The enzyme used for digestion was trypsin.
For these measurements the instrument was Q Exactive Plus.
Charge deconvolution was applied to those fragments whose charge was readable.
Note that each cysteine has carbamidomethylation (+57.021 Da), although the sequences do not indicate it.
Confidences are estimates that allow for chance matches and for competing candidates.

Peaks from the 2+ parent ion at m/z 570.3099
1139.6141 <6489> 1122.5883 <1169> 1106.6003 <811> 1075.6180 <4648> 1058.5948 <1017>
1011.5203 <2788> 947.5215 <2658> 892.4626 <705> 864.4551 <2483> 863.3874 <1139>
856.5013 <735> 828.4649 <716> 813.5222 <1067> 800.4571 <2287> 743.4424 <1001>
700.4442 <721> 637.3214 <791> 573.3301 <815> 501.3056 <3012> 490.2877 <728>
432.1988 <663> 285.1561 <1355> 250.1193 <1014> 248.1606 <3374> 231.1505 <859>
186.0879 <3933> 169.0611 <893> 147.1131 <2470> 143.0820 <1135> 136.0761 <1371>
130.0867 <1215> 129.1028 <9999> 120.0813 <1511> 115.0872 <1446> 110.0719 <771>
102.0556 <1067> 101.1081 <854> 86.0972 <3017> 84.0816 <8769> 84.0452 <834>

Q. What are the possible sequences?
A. {"KFNLM(ox)LETK": "99%"}

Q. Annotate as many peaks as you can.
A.
  147.1131 y1
  248.1606 y2
  490.2877 y4
  637.3214 y5
  864.4551 y7
  1011.5203 y8
  892.4626 b7
  129.1028 y1-18
  130.0867 y1-17
  800.4571 y7-64
  947.5215 y8-64
  828.4649 b7-64
  101.1081 a1
  1139.6141 precursor
  84.0452 immonium E-18
  84.0816 immonium K-17
  86.0972 immonium L/I
  102.0556 immonium E
  120.0813 immonium F